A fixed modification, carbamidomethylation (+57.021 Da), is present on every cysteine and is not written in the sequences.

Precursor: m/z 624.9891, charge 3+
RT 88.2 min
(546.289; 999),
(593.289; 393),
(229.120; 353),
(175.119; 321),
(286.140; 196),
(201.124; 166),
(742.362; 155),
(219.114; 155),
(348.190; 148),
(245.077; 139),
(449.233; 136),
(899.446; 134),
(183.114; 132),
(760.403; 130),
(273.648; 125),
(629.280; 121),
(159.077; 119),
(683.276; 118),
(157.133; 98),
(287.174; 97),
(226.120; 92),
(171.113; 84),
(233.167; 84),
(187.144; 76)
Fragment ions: int. TG at 159.077, a2 at 201.124, b2 at 229.120, int. DE at 245.077, y5(2+) at 273.648, b3 at 286.140, y3 at 348.190, y4 at 449.233, y5 at 546.289, b6 at 629.280, b7 at 742.362
Top candidate: LDGVDELLTGTGGVPTSNK
Estimated probability: 90%
Elemental formula: C79H133N21O31 | Precursor error: -1.2 ppm | Cleavages seen: 7 of 18 | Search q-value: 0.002 | Neutral mass: 1871.945 Da

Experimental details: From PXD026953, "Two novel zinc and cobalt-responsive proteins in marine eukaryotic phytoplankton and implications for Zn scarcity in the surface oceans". Sample details: organism: Thalassiosira pseudonana; strain: CCMP1335; material: whole cells; treatment: cobalt added (no zinc); time: log phase; medium: EDTA-buffered trace metal seawater medium. The digest was prepared with trypsin. Recorded on Q Exactive.